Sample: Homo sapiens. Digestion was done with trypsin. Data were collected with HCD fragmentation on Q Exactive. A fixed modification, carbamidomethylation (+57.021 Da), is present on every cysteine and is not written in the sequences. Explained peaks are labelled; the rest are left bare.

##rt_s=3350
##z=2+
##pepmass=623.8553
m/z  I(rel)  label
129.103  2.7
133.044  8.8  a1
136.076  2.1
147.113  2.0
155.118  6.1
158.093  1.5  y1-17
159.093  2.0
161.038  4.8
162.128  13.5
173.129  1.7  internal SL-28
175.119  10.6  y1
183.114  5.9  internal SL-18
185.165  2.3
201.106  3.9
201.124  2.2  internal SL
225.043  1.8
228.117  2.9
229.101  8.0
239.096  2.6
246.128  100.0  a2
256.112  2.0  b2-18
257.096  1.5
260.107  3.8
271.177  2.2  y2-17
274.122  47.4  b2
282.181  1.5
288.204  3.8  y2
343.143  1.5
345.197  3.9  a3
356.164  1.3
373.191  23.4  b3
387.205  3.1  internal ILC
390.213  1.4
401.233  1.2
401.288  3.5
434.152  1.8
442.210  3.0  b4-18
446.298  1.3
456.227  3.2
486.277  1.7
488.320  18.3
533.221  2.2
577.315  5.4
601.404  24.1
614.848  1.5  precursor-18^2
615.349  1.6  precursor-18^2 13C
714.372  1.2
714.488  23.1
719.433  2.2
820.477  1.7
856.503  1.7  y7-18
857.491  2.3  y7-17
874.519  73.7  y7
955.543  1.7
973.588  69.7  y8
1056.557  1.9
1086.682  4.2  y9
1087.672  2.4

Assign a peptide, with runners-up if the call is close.
CLVSLILCIR (very high, 98%)